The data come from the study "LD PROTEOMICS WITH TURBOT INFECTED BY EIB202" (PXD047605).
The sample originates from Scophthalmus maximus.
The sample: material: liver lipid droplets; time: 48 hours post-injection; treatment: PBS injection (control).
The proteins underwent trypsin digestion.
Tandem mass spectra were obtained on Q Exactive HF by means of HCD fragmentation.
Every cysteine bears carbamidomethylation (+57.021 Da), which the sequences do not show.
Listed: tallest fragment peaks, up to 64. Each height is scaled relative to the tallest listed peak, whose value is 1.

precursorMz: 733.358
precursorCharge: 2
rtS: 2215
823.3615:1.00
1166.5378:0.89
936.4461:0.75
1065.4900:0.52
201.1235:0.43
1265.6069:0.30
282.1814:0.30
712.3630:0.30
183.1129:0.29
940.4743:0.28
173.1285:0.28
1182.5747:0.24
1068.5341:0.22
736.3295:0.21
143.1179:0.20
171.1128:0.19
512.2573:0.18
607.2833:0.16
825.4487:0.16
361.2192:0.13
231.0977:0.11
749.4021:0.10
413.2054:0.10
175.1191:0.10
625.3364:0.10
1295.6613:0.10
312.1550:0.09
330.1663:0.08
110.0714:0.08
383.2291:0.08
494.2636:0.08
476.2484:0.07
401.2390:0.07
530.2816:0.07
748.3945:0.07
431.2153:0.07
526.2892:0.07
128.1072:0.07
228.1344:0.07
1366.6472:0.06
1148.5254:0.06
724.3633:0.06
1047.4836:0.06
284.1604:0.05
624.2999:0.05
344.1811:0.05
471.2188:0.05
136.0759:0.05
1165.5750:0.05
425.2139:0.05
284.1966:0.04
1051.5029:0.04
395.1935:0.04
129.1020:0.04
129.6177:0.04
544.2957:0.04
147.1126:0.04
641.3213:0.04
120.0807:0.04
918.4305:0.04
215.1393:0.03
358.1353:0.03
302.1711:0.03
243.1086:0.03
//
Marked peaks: 173.1285 a2, 175.1191 y1, 183.1129 b2-H2O, 201.1235 b2, 231.0977 internal TE, 282.1814 b3-H2O, 284.1604 internal TVT-H2O, 302.1711 internal TVT, 312.1550 internal VTE-H2O, 330.1663 internal VTE, 344.1811 internal TEI, 361.2192 y3, 383.2291 b4-H2O, 401.2390 b4, 431.2153 internal TVTE, 476.2484 y4, 530.2816 b5, 607.2833 y5, 624.2999 y11-H2O^2+, 724.3633 precursor-H2O^2+, 736.3295 y6, 823.3615 y7, 918.4305 y8-H2O, 936.4461 y8, 1047.4836 y9-H2O, 1065.4900 y9, 1148.5254 y10-H2O, 1166.5378 y10, 1265.6069 y11, 1366.6472 y12
Interpretation: VTVTEISEMDSVR [90%]
Chemical formula: C60H104N16O24S | Calculated mass: 1464.7130 Da | Matched intensity: 67% | Backbone bonds with an ion: 11 of 12 | Stretches of unproven order: S11-V12
Further peaks fit a co-eluting peptide: AVLNQDISLSYSR (2+, m/z 733.39): 171.1128 b2, 284.1966 b3, 425.2139 y3, 641.3213 b6, 712.3630 y6, 825.4487 y7, 940.4743 y8, 1068.5341 y9, 1182.5747 y10, 1295.6613 y11